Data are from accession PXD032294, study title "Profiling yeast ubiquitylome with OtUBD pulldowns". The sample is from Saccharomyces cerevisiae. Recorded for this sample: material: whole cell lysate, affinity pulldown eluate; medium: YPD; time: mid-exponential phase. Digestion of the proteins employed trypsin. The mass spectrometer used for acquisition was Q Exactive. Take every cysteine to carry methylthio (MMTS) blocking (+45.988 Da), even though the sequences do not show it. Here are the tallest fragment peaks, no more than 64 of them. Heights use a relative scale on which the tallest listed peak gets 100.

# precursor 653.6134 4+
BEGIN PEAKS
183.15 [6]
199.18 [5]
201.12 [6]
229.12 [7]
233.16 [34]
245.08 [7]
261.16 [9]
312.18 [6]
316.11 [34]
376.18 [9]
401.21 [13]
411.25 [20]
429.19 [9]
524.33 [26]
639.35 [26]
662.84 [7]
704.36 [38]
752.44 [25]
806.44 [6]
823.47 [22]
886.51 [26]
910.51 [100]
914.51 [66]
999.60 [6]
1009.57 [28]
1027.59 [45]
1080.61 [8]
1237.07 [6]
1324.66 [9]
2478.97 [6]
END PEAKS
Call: AFIRDTPILFLDEAVSALDIVHR
Match confidence: confident
Molecular formula: C120H191N31O34
Monoisotopic mass: 2610.4170 Da
Precursor error: +2.9 ppm
Protein match: Alpha-factor-transporting ATPase (STE6, P12866)
Protein positions: 519-541
Protein's organism: Saccharomyces cerevisiae
Order not shown by the fragments: A1-T6, F10-L11, D12-E13, H22-R23
Matched peaks: y2 at 312.18, y3 at 411.25, y4 at 524.33, y5 at 639.35, y6 at 752.44, y7 at 823.47, y8 at 910.51, y9 at 1009.57, y10 at 1080.61, y12 at 1324.66, y12²⁺ at 662.84, b6 at 704.36, b7²⁺ at 401.21, b8 at 914.51, b9 at 1027.59, y7-NH3 at 806.44, a8 at 886.51, int(LD-CO) at 201.12, int(LD) at 229.12, int(FI-CO) at 233.16, int(DE) at 245.08, int(FI) at 261.16, int(DEA) at 316.11, int(FLD) at 376.18, int(LDEA) at 429.19